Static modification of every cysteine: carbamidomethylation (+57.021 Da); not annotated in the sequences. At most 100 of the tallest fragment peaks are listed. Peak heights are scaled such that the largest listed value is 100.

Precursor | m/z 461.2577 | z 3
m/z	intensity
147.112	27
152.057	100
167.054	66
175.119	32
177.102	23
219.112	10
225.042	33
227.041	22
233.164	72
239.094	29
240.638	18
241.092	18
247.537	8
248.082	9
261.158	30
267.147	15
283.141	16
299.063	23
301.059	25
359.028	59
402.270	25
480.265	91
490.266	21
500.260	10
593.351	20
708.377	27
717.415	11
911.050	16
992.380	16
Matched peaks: 175.12 y1, 233.16 a2, 240.64 y4²⁺, 261.16 b2, 480.27 y4, 490.27 b5, 593.35 y5, 708.38 y6
Likeliest peptide: LFAASAIDIPAHR, almost certain
PTMs: none | Chemical formula: C63H100N18O17 | Theoretical neutral mass: 1380.7514 Da | Precursor mass error: -0.1 ppm | Explained intensity: 36% | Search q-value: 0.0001 | Protein match: HEAT repeat-containing protein 1 homolog (toe-1, Q23495) | Position in protein: 799-811 | Taxon: Caenorhabditis elegans | Precursor neutral mass: 1380.751 Da | Order not fixed by the main ion series: L1-F2, A3-S5, A6-I7, P10-H12

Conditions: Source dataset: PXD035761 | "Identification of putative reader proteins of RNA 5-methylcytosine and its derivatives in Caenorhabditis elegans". Organism: Caenorhabditis elegans. Conditions of this sample: material: whole worm lysate, RNA bait pulldown; time: gravid adult; medium: NGM plates with E. coli HB101. The digest was prepared with trypsin. The measurements were made on Q Exactive. The software merged each recognised isotope cluster into one peak at charge 1.